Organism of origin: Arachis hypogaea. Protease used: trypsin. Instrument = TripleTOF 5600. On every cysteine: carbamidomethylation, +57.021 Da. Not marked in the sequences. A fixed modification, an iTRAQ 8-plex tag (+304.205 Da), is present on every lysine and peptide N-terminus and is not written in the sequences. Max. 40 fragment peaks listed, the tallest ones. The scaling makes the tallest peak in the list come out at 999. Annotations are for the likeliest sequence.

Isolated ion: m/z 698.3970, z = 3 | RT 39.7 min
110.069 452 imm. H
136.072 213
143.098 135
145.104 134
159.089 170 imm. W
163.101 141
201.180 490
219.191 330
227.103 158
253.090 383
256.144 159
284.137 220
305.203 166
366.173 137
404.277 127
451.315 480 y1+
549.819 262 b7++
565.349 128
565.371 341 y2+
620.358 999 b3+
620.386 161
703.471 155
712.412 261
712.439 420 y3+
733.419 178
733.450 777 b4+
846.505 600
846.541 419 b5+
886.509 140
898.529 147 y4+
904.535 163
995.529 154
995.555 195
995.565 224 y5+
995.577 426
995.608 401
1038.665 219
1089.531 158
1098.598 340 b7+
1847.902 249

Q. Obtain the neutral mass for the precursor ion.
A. Take the m/z, subtract 1.00728, multiply what remains by 3, and you get 2092.169 Da.

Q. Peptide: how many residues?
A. Length: 12 residues.

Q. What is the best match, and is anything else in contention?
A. SLDILHDPWFNK
Conf.: 99%
Not ruled out: none

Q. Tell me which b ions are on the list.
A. b3, b4, b5 and b7.

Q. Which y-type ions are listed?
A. y1, y2, y3, y4 and y5.